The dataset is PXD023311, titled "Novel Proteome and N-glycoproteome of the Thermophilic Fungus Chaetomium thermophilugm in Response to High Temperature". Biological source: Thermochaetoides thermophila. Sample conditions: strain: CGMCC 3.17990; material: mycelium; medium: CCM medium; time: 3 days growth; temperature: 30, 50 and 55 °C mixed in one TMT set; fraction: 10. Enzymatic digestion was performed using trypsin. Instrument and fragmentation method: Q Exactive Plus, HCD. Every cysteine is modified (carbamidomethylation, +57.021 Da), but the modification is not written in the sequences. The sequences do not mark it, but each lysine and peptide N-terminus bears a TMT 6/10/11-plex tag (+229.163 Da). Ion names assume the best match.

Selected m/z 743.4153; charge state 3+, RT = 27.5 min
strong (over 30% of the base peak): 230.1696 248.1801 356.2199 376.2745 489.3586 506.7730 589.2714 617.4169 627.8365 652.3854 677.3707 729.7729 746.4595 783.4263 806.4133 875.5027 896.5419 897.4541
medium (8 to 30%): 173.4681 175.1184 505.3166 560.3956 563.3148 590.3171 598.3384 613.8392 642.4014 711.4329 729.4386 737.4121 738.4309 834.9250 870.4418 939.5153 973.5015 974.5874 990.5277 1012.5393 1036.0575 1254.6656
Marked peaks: tag ion = 230.17; b4^2 = 356.22; y1 = 376.27; y2 = 489.36; b6^2 = 506.77; y3 = 560.40; b7^2 = 563.31; y4 = 617.42; b8^2 = 627.84; b9^2 = 677.37; b4 = 711.43; y5-NH3 = 729.44; precursor-H2O^3 = 737.41; y5 = 746.46; b11^2 = 806.41; b12^2 = 834.93; b13^2 = 870.44; y6 = 875.50; b6 = 1012.54; b8 = 1254.67
Possible peptides: {"LRPDWDLEVEEGALK": "99%"}
Monoisotopic mass: 2227.2254 Da
Intensity explained: 61%
Backbone bonds with an ion: 10 of 14
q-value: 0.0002
Taxon: Chaetomium thermophilum
Residues the ladder does not order: L1-D4, W5-D6